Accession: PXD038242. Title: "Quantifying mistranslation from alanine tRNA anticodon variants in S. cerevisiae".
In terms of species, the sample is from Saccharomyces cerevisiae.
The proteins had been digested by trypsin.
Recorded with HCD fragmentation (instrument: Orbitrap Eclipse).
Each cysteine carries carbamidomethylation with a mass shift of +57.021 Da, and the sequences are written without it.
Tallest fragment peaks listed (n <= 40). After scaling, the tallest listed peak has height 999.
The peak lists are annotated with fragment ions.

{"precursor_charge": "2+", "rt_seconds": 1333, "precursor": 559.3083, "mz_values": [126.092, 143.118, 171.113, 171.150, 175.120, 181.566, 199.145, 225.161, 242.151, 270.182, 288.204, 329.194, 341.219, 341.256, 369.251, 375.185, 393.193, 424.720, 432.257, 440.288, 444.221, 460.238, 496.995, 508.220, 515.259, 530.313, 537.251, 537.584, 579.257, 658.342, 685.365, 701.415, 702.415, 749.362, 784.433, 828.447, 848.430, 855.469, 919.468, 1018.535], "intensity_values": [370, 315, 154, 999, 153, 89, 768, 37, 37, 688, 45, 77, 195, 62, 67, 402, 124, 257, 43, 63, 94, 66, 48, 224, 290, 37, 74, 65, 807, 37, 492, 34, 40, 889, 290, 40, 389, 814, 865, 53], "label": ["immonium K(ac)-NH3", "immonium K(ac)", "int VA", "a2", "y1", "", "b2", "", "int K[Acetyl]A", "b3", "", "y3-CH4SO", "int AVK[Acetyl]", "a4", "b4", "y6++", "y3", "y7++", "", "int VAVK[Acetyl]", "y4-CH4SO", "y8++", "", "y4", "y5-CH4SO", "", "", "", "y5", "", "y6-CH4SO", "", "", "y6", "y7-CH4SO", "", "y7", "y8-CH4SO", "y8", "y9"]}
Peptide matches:
1. VVAVK[Acetyl]ADM[Oxidation]AR, near certain
Backbone bonds with an ion: 8 of 9
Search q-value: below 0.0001
Protein: Eukaryotic translation initiation factor 2 subunit gamma (GCD11, P32481)
Location: 475-484
Neutral mass: 1116.602 Da
Residues the ladder does not order: M8-A9